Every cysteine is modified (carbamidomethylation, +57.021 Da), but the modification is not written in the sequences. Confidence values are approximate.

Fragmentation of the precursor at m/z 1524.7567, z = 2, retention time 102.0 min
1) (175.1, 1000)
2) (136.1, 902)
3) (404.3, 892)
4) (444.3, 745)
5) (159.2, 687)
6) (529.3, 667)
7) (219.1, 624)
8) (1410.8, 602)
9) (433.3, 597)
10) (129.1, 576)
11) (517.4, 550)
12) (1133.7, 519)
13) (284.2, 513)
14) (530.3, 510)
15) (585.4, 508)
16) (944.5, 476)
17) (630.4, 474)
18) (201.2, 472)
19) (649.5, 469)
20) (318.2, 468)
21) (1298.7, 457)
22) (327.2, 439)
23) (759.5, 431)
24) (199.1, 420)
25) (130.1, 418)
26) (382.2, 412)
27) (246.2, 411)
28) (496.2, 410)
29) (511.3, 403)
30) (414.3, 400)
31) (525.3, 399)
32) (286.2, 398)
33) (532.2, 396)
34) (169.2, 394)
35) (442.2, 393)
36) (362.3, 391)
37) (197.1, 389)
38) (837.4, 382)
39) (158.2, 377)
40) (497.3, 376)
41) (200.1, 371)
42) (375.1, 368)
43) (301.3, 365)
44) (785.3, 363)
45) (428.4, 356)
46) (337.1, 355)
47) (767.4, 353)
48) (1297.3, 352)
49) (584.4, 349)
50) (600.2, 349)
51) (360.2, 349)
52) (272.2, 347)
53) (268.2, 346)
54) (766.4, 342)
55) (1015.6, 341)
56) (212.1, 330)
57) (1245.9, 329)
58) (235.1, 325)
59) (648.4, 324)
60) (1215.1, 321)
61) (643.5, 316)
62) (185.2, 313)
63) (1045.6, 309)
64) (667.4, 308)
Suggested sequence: AFVDSTYPTGWSPTGAPAVQANAELLSAAR
Certainty: strong
Mods: none
Elemental formula: C136H206N36O44
Theoretical neutral mass: 3047.4989 Da
Backbone bonds with an ion: 12 of 29
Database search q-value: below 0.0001
Observed mass: 3047.499 Da
Residues the ladder does not order: A1-F2, S5-A16, P17-Q20, N22-A23, S27-A28
Ion assignments:
1) (175.1, 1000) y(1)
2) (136.1, 902) Imm-Y
3) (404.3, 892) y(4)
4) (444.3, 745) ?
5) (159.2, 687) Imm-W
6) (529.3, 667) ?
7) (219.1, 624) b(2)
8) (1410.8, 602) y(14)
9) (433.3, 597) b(4)
10) (129.1, 576) ?
11) (517.4, 550) y(5)
12) (1133.7, 519) ?
13) (284.2, 513) ?
14) (530.3, 510) ?
15) (585.4, 508) ?
16) (944.5, 476) y(9)
17) (630.4, 474) y(6)
18) (201.2, 472) b(2)-H2O
19) (649.5, 469) ?
20) (318.2, 468) b(3)
21) (1298.7, 457) ?
22) (327.2, 439) ?
23) (759.5, 431) y(7)
24) (199.1, 420) ?
25) (130.1, 418) ?
26) (382.2, 412) ?
27) (246.2, 411) y(2)
28) (496.2, 410) ?
29) (511.3, 403) ?
30) (414.3, 400) ?
31) (525.3, 399) ?
32) (286.2, 398) ?
33) (532.2, 396) ?
34) (169.2, 394) ?
35) (442.2, 393) ?
36) (362.3, 391) ?
37) (197.1, 389) ?
38) (837.4, 382) ?
39) (158.2, 377) ?
40) (497.3, 376) ?
41) (200.1, 371) ?
42) (375.1, 368) ?
43) (301.3, 365) ?
44) (785.3, 363) ?
45) (428.4, 356) ?
46) (337.1, 355) ?
47) (767.4, 353) ?
48) (1297.3, 352) ?
49) (584.4, 349) ?
50) (600.2, 349) ?
51) (360.2, 349) ?
52) (272.2, 347) ?
53) (268.2, 346) ?
54) (766.4, 342) b(7)-H2O
55) (1015.6, 341) y(10)
56) (212.1, 330) ?
57) (1245.9, 329) ?
58) (235.1, 325) ?
59) (648.4, 324) ?
60) (1215.1, 321) ?
61) (643.5, 316) ?
62) (185.2, 313) ?
63) (1045.6, 309) ?
64) (667.4, 308) ?

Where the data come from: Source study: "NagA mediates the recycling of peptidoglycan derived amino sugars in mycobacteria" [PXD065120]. Sampled organism(s): Mycolicibacterium smegmatis. The sample: material: whole cells; medium: Middlebrook 7H9; time: mid-exponential phase (OD600 0.8); genotype: wild type. Digestion was done with trypsin. Acquired on Orbitrap Fusion. Fragment m/z values are accurate only to about 0.5.